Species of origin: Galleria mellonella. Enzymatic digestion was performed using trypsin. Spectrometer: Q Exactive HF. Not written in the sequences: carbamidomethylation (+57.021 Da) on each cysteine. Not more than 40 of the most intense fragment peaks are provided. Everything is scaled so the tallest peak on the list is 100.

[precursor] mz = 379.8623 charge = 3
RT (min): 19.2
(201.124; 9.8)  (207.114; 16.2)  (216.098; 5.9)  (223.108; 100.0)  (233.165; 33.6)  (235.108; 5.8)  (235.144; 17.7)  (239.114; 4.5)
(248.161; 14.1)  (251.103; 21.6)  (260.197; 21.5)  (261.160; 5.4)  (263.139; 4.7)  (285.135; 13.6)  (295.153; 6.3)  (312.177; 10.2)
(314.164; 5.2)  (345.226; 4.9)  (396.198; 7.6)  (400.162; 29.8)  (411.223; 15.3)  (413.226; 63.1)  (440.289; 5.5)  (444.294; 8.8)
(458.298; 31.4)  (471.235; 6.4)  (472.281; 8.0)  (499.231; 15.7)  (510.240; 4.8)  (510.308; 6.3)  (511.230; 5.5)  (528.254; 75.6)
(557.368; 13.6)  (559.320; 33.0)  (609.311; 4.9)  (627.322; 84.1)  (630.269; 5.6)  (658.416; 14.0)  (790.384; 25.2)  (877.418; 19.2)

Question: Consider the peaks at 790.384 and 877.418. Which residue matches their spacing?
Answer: The spacing comes out at 87.034. That corresponds to serine (S), residue mass 87.032.

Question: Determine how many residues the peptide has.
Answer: Residue count: 9.

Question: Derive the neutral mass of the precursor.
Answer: Neutral mass = 3 × (m/z − 1.00728) = 1136.565 Da.

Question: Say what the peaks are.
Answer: 223.108 [int(SY-CO)]; 627.322 [y5]; 528.254 [y4]; 413.226 [y3]; 233.165 [a2]; 790.384 [y6]; 251.103 [int(SY)]; 877.418 [y7]; 235.144 [int(YV-CO)]; 207.114 [y3++]; 312.177 [y2]; 396.198 [y3-NH3]; 295.153 [y2-NH3]; 235.108 [int(FS)]; 511.230 [y4-NH3]; 261.160 [b2]; 314.164 [y5++]; 609.311 [y5-H2O]; 510.240 [y4-H2O]; 263.139 [int(YV)]; 239.114 [int(TH)]

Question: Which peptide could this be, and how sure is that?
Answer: LFSYVDTHR (99%)
Probable co-eluting peptide: FHDVMVYTK (3+, m/z 380.52): 248.161 [y2]; 285.135 [b2]; 400.162 [b3]; 411.223 [y3]; 499.231 [b4]; 630.269 [b5]